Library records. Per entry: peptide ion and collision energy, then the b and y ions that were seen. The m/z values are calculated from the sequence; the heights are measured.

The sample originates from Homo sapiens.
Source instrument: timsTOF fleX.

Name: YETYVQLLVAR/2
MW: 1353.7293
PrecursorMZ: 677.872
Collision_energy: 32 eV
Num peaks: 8
293.113 859 b2
394.161 802 b3
458.309 971 y4
557.224 802 b4
656.293 577 b5
699.451 380 y6
798.520 718 y7
1062.631 999 y9

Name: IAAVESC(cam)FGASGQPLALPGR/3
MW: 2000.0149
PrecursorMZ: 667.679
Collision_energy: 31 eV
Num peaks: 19
329.193 675 y3
355.234 538 b4
362.229 973 y7++
442.277 452 y4
484.277 299 b5
513.314 418 y5
626.398 555 y6
723.451 709 y7
731.339 435 b7
823.901 384 y16++
878.408 376 b8
908.531 341 y9
935.429 418 b9
995.563 376 y10
1006.466 555 b10
1066.600 999 y11
1093.498 256 b11
1150.520 418 b12
1278.578 324 b13

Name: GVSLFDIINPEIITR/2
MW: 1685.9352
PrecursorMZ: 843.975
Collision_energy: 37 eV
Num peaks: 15
357.213 617 b4
389.251 425 y3
504.282 701 b5
619.309 319 b6
631.377 298 y5
728.430 432 y6
732.393 999 b7
842.473 659 y7
845.477 347 b8
955.557 369 y8
959.520 191 b9
1056.572 418 b10
1068.641 298 y9
1183.668 418 y10
1330.737 184 y11

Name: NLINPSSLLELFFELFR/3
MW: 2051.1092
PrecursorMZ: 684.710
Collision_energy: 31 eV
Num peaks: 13
322.187 695 y2
435.271 923 y3
552.314 673 b5
564.314 999 y4
639.346 489 b6
711.382 662 y5
726.378 510 b7
799.435 847 y13++
839.462 337 b8
858.451 771 y6
971.535 369 y7
1081.589 717 b10
1100.578 348 y8

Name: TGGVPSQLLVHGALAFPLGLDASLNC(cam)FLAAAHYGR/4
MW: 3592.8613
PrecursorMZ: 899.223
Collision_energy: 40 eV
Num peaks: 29
216.098 355 b3
315.166 896 b4
395.204 551 y3
503.267 999 y9++
532.263 504 y4
603.300 458 y5
609.336 952 b13++
640.304 215 y11++
674.337 644 y6
696.846 868 y12++
701.396 952 b15++
745.374 112 y7
774.930 906 b16++
823.457 383 b17++
833.394 980 y15++
853.478 112 b9
858.458 560 y8
879.999 495 b18++
889.936 635 y16++
918.447 710 y17++
1023.515 896 y19++
1089.605 448 b11
1097.049 570 y20++
1101.599 560 b23++
1132.568 607 y21++
1146.627 654 b12
1165.557 345 y10
1224.628 728 y23++
1401.785 523 b15

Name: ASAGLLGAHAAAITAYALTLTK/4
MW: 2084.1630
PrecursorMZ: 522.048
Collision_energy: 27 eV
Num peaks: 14
361.245 363 y3
462.292 381 y4
496.270 581 b12++
513.303 696 b6
575.376 533 y5
603.336 200 b14++
646.413 999 y6
809.477 418 y7
880.514 85 y8
920.495 357 b11
928.536 418 y19++
981.562 297 y9
991.532 357 b12
1104.616 412 b13

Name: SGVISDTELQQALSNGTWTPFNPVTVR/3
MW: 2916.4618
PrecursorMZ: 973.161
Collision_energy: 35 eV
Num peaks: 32
244.129 320 b3
274.187 237 y2
357.213 243 b4
375.235 35 y3
444.245 163 b5
465.264 516 y8++
474.303 166 y4
515.788 310 y9++
559.272 240 b6
571.356 250 y5
608.827 285 y10++
659.351 247 y11++
660.320 160 b7
685.399 307 y6
687.862 323 y12++
744.883 340 y13++
788.399 138 y14++
789.362 166 b8
832.468 80 y7
880.460 327 y16++
902.447 154 b9
929.520 999 y8
944.489 243 y17++
1030.505 74 b10
1030.568 157 y9
1065.061 157 y19++
1158.564 157 b11
1216.647 106 y10
1229.601 150 b12
1342.685 179 b13
1374.716 86 y12
1543.760 109 b15

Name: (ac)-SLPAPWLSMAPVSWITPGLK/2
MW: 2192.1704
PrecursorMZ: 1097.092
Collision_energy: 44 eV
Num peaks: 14
411.224 368 b4
414.271 999 y4
515.319 375 y5
628.403 548 y6
694.356 319 b6
807.440 930 b7
901.514 215 y8
1025.512 659 b9
1096.550 361 b10
1097.635 83 y10
1168.672 576 y11
1299.713 160 y12
1386.745 569 y13
1499.829 118 y14

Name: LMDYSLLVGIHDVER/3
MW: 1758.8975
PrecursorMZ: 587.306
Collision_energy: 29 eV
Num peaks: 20
245.132 479 b2
304.162 153 y2
413.214 556 y7++
462.749 168 y8++
518.257 275 y4
519.291 683 y9++
575.833 494 y10++
610.254 372 b5
619.349 734 y11++
655.316 240 y5
700.880 428 y12++
723.338 433 b6
758.394 999 y13++
768.400 219 y6
793.400 290 b14++
823.914 459 y14++
825.421 597 y7
924.490 504 y8
935.491 316 b8
1037.574 367 y9